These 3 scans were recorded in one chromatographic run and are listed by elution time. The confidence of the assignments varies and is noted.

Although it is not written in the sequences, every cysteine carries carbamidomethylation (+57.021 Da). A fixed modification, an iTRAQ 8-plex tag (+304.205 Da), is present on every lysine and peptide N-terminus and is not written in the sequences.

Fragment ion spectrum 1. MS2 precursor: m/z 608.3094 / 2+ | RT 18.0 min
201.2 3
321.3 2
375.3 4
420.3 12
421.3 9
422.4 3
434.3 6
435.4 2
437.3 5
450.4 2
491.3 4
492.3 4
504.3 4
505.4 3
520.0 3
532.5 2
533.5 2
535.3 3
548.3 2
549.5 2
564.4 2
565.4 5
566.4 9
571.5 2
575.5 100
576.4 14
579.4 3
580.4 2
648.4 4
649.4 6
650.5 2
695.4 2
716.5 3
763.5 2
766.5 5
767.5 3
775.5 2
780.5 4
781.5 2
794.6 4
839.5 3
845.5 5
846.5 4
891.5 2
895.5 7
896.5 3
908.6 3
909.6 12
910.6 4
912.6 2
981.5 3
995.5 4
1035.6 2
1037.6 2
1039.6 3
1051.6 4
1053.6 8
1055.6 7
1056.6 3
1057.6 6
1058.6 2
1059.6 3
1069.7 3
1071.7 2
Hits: unassigned
Precursor neutral mass: 1214.604 Da

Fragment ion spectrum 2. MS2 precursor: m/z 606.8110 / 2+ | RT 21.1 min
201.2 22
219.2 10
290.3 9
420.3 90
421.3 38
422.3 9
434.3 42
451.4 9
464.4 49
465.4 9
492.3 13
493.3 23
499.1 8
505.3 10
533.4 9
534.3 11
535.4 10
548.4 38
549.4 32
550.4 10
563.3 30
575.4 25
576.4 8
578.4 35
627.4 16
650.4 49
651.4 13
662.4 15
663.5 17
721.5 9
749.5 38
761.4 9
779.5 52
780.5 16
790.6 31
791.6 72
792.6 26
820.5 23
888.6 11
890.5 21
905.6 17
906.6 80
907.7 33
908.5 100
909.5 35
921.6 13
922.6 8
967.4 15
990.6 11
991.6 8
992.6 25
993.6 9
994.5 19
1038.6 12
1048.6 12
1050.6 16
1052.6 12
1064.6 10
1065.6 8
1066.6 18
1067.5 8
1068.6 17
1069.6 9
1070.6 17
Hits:
#1 EEGEAFAR	85%
Error: -1.2 ppm
Share of listed intensity explained: 26%
Precursor neutral mass: 1211.607 Da
Order not shown by the fragments: G3-E4
Explained peaks:
779.5 → y7
650.4 → y6
464.4 → y4
434.3 → b1
749.5 → b4
563.3 → b2
575.4 → y5-H2O
820.5 → b5
780.5 → y7 M+1
967.4 → b6
651.4 → y6 M+1
1038.6 → b7
465.4 → y4 M+1
761.4 → y7-H2O
721.5 → a4

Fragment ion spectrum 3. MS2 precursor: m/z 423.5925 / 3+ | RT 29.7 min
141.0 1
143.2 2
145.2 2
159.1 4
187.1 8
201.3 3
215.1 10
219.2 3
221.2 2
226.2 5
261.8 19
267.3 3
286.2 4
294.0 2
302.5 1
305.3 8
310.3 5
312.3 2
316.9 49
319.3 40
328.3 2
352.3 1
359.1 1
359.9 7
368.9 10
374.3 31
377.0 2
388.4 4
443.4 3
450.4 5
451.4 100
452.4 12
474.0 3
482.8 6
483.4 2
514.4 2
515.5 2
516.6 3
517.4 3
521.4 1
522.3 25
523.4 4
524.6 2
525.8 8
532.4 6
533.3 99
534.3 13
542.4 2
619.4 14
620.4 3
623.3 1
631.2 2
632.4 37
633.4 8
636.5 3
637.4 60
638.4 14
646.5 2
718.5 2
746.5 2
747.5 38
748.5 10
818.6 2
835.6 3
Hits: no reliable match
Precursor neutral mass: 1267.756 Da

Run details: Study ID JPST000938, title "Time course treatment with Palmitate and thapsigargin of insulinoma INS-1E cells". This sample is of Rattus rattus origin. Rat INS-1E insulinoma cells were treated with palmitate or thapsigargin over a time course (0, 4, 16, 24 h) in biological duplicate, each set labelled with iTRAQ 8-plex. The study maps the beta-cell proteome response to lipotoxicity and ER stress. Sample conditions: material: INS-1E insulinoma cells; strain: INS-1E. The protease used was trypsin. The peptide ions were fragmented by CID; the mass spectrometer was LTQ Orbitrap Velos. MS2 resolution: low (0.5 m/z tolerance).